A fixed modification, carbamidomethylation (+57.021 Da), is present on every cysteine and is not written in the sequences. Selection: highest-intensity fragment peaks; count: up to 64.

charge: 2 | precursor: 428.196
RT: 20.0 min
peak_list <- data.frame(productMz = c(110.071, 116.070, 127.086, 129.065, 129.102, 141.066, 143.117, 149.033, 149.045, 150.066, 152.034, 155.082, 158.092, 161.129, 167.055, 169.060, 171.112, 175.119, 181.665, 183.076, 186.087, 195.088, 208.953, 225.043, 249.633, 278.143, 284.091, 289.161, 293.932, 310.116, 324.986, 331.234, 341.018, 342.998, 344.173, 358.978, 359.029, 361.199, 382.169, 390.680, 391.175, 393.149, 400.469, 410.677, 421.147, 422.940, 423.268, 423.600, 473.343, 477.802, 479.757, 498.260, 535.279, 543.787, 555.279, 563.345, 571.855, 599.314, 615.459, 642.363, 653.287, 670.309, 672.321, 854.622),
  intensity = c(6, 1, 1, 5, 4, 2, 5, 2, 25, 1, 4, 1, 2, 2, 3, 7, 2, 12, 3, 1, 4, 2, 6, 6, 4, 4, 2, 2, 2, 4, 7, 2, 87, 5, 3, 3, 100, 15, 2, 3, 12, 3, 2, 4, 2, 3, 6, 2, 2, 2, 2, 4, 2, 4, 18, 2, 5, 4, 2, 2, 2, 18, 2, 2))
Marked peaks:
m/z 110.071: Imm-H
m/z 158.092: a2
m/z 169.060: b2-NH3
m/z 175.119: y1
m/z 186.087: b2
m/z 278.143: y4^2+
m/z 284.091: b3-NH3
m/z 310.116: DGH internal
m/z 344.173: y2-NH3
m/z 361.199: y2
m/z 390.680: y6-H2O^2+
m/z 391.175: y6-NH3^2+
m/z 498.260: y3
m/z 555.279: y4
m/z 653.287: y5-NH3
m/z 670.309: y5
Peptide: GQDGHWR - 0.99
Modifications: none | Chemical formula: C36H50N14O11 | Monoisotopic mass: 854.3783 Da | Matched intensity: 25% | Bonds covered: 5 of 6 | Protein match: Probable transcriptional regulatory protein (Rv2989, O53238) | Protein positions: 57-63 | Observed mass: 854.377 Da

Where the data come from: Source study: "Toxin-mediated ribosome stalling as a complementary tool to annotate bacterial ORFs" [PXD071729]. The sample was prepared from Mycobacterium tuberculosis H37Rv. Proteins were cut into peptides with trypsin. MS instrument: Orbitrap Eclipse.